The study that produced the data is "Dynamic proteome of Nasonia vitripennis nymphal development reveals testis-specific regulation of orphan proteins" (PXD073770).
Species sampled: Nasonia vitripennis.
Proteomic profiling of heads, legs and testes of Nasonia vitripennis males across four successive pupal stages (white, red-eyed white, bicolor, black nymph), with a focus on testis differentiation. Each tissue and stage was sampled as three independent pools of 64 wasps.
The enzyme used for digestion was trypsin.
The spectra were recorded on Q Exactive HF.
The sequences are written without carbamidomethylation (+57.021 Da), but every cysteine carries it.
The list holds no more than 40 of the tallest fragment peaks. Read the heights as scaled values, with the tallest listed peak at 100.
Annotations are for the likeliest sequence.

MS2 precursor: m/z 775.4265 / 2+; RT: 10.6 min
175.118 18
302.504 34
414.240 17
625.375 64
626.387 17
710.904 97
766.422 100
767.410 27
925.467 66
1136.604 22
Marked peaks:
175.118,y1+ +R
625.375,y6+
1136.604,y11+
710.904,y13++ +KR
414.240,b3+ +EKR
925.467,b8+
766.422,precursor-H2O++
Sequence: EKRPLGEDGKPPAR
Confidence: 90%
Molecular formula: C66H112N22O21
Theoretical neutral mass: 1548.8372 Da
Error: +0.8 ppm
Matched intensity: 83%
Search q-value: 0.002
Measured neutral mass: 1548.838 Da